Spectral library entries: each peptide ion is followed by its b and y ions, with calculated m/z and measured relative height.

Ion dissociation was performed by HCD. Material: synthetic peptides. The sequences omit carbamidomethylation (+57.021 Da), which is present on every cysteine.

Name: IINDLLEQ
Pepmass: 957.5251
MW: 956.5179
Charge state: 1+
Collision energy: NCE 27
| Ion m/z | abundance | Ion |
| ---: | ---: | ---: |
| 456.245 | 999 | b4 |
| 569.329 | 509 | b5 |
| 227.175 | 150 | b2 |
| 682.413 | 130 | b6 |
| 341.218 | 70 | b3 |
| 389.203 | 70 | y3 |
| 811.456 | 70 | b7 |
| 276.119 | 60 | y2 |
| 147.076 | 50 | y1 |
| 502.287 | 20 | y4 |

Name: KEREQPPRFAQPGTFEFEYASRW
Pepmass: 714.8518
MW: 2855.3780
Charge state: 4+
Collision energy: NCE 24
| Ion m/z | abundance | Ion |
| ---: | ---: | ---: |
| 949.979 | 999 | b16++ |
| 684.363 | 924 | b11++ |
| 885.458 | 870 | b15++ |
| 682.331 | 784 | y5 |
| 811.924 | 559 | b14++ |
| 884.770 | 537 | b22+++ |
| 519.267 | 526 | y4 |
| 958.442 | 494 | y7 |
| 811.373 | 451 | y6 |
| 448.230 | 279 | y3 |
| 633.655 | 279 | b16+++ |
| 761.400 | 258 | b13++ |
| 541.618 | 247 | b14+++ |
| 1088.035 | 247 | b18++ |
| 456.577 | 150 | b11+++ |
| 682.678 | 150 | b17+++ |
| 1023.513 | 150 | b17++ |
| 1087.484 | 150 | y8 |
| 205.097 | 140 | y1 |
| 507.936 | 140 | b13+++ |
| 725.692 | 118 | b18+++ |
| 479.725 | 97 | y7++ |
| 361.198 | 86 | y2 |
| 341.669 | 75 | y5++ |
| 590.641 | 43 | b15+++ |
| 732.889 | 32 | b12++ |
| 745.341 | 32 | y12++ |

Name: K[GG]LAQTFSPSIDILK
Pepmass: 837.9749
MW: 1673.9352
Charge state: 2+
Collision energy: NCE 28
| Ion m/z | abundance | Ion |
| ---: | ---: | ---: |
| 1319.721 | 999 | y12 |
| 1120.625 | 609 | y10 |
| 427.266 | 460 | b3 |
| 872.509 | 430 | y8 |
| 356.229 | 370 | b2 |
| 1248.683 | 350 | y11 |
| 1019.577 | 340 | y9 |
| 785.477 | 320 | y7 |
| 890.473 | 200 | b7 |
| 656.373 | 180 | b5 |
| 803.441 | 180 | b6 |
| 555.325 | 170 | b4 |
| 147.113 | 150 | y1 |
| 260.197 | 150 | y2 |
| 1302.669 | 130 | b11 |
| 1415.753 | 130 | b12 |
| 373.281 | 110 | y3 |
| 488.308 | 110 | y4 |
| 651.838 | 80 | b11++ |
| 708.380 | 70 | b12++ |

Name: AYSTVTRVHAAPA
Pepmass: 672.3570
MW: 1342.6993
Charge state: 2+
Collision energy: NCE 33
| Ion m/z | abundance | Ion |
| ---: | ---: | ---: |
| 187.108 | 999 | y2 |
| 1157.606 | 460 | b11 |
| 579.307 | 410 | b11++ |
| 543.788 | 350 | b10++ |
| 508.270 | 280 | b9++ |
| 1109.606 | 170 | y11 |
| 258.145 | 150 | y3 |
| 878.473 | 130 | b8 |
| 1086.569 | 130 | b10 |
| 822.458 | 110 | y8 |
| 235.108 | 100 | b2 |
| 1015.532 | 90 | b9 |
| 921.526 | 80 | y9 |
| 565.309 | 60 | y6 |
| 322.140 | 50 | b3 |
| 1022.574 | 50 | y10 |